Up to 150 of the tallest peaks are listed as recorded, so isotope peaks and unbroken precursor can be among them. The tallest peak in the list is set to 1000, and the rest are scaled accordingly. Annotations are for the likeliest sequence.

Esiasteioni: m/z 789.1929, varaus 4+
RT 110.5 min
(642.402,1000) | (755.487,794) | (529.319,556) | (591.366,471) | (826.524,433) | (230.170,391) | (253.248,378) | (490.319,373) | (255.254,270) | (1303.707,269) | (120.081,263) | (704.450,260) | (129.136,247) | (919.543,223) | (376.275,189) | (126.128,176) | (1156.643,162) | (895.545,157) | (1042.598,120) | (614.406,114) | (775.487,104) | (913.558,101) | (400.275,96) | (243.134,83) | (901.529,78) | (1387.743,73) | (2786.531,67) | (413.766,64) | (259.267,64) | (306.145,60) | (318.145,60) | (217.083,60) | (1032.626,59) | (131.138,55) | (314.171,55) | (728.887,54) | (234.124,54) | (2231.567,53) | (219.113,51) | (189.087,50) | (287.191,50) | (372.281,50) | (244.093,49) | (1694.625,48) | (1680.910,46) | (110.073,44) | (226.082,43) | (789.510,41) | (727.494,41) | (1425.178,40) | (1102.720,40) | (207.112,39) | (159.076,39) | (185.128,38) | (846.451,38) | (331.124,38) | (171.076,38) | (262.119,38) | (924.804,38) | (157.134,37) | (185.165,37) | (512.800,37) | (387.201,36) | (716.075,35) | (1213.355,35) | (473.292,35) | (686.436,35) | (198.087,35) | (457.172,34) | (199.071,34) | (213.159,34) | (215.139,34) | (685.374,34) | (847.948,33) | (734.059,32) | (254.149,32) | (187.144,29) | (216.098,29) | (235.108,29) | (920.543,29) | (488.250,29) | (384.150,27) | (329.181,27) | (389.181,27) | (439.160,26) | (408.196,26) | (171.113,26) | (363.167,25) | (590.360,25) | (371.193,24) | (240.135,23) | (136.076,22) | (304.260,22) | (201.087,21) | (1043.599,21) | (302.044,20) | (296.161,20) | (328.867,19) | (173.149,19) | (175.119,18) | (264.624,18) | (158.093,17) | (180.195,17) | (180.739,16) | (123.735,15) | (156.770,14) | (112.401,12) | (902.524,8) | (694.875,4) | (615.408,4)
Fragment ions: 120.081 [Imm-F], 126.128 [reporter ion], 129.136 [reporter ion], 131.138 [reporter ion], 157.134 [IA-CO internal], 159.076 [AS internal], 171.076 [TS-H2O internal], 171.113 [AV internal], 185.128 [IA internal], 185.165 [VI-CO internal], 187.144 [LT-CO internal], 189.087 [TS internal], 198.087 [TN-H2O internal], 199.071 [SE-H2O internal], 201.087 [EA internal], 207.112 [SF-CO internal], 213.159 [VI internal], 215.139 [LT internal], 216.098 [TN internal], 217.083 [SE internal], 219.113 [FA internal], 226.082 [EN-H2O internal], 230.170 [whole tag], 234.124 [NF-CO internal], 235.108 [SF internal], 243.134 [IE internal], 244.093 [EN internal], 262.119 [NF internal], 287.191 [b(1)], 296.161 [IEA-H2O internal], 306.145 [SFA internal], 314.171 [IEA internal], 329.181 [LTN internal], 331.124 [SEN internal], 363.167 [NFT internal], 371.193 [EALG internal], 372.281 [a(2)], 376.275 [y(1)], 400.275 [b(2)], 473.292 [y(2)-NH3], 490.319 [y(2)], 529.319 [b(3)], 591.366 [y(3)], 614.406 [a(4)], 615.408 [a(4) 13C], 642.402 [b(4)], 686.436 [y(4)-H2O], 704.450 [y(4)], 727.494 [a(5)], 755.487 [b(5)], 775.487 [y(5)], 826.524 [b(6)], 895.545 [b(7)-H2O], 901.529 [y(7)-H2O], 902.524 [y(7)-H2O 13C], 913.558 [b(7)], 919.543 [y(7)], 920.543 [y(7) 13C], 1032.626 [y(8)], 1042.598 [b(8)], 1043.599 [b(8) 13C], 1156.643 [b(9)], 1303.707 [b(10)], 1387.743 [b(11)-NH3]
First choice: (+229.16)-GIELIASENFTSFAVIEALGSALTNK(+229.16)
Reliability: 99%
Alternatives: none found
Formula: C137[13C]8H235N31[15N]2O44
Monoisotopic mass: 3152.7375 Da
Precursor error: +1.6 ppm
Intensity explained: 80%
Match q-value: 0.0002
Precursor neutral mass: 3152.742 Da

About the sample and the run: Sample from Lathyrus oleraceus subsp. oleraceus. Experimental condition: material: seed protein isolate. Digestion protease: trypsin. The data come from Q Exactive.